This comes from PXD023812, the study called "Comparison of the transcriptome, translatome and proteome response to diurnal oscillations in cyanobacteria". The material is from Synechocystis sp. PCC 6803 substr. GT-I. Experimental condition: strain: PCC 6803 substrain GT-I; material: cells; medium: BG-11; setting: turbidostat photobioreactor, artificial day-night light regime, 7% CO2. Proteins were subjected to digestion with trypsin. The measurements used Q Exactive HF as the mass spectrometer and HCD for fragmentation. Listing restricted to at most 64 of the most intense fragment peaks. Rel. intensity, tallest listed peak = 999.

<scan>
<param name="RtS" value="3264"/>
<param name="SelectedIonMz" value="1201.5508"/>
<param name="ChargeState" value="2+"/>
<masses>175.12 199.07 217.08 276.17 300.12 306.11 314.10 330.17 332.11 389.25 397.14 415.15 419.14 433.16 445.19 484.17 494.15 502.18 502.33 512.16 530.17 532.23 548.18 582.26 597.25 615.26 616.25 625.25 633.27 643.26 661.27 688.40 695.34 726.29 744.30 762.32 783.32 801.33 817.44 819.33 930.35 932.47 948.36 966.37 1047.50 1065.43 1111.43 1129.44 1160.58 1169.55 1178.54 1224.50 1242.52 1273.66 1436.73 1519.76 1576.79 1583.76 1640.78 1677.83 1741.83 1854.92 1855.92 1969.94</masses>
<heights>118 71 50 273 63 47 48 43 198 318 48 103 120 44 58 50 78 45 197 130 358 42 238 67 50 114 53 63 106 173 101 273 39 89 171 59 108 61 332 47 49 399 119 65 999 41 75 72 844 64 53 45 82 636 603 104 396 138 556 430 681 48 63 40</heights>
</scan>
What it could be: {"ESTDDITGM[Oxidation]YLIDDEGEIITR": "98%"}
Modifications: oxidation on M9
Elemental formula: C100H160N24O42S
Precursor error: +1.2 ppm
Cleavages seen: 17 of 20
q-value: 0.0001
Protein match: Photosystem II reaction center Psb28 protein (psb28, Q55356)
Protein positions: 44-64
Organism: Synechocystis sp.
Precursor neutral mass: 2401.087 Da
Order taken from the database: E1-S2, T3-D4, G16-E17
Peaks accounted for: 175.12 y1, 199.07 b2-H2O, 217.08 b2, 276.17 y2, 300.12 b3-H2O, 306.11 TGM[Oxidation] internal, 314.10 TDD-H2O internal, 330.17 DIT internal, 332.11 TDD internal, 389.25 y3, 415.15 b4-H2O, 419.14 STDD internal, 433.16 b4, 445.19 TDDI internal, 502.33 y4, 530.17 b5-H2O, 548.18 b5, 633.27 a6, 643.26 b6-H2O, 661.27 b6, 688.40 y6, 744.30 b7-H2O, 762.32 b7, 801.33 b8-H2O, 817.44 y7, 819.33 b8, 932.47 y8, 948.36 b9-H2O, 966.37 b9, 1047.50 y9, 1065.43 b10-CH4SO, 1111.43 b10-H2O, 1129.44 b10, 1160.58 y10, 1169.55 precursor-CH4SO++, 1224.50 b11-H2O, 1242.52 b11, 1273.66 y11, 1436.73 y12, 1519.76 y13-CH4SO, 1576.79 y14-CH4SO, 1583.76 y13, 1640.78 y14, 1677.83 y15-CH4SO, 1741.83 y15, 1854.92 y16, 1855.92 y16 isotope, 1969.94 y17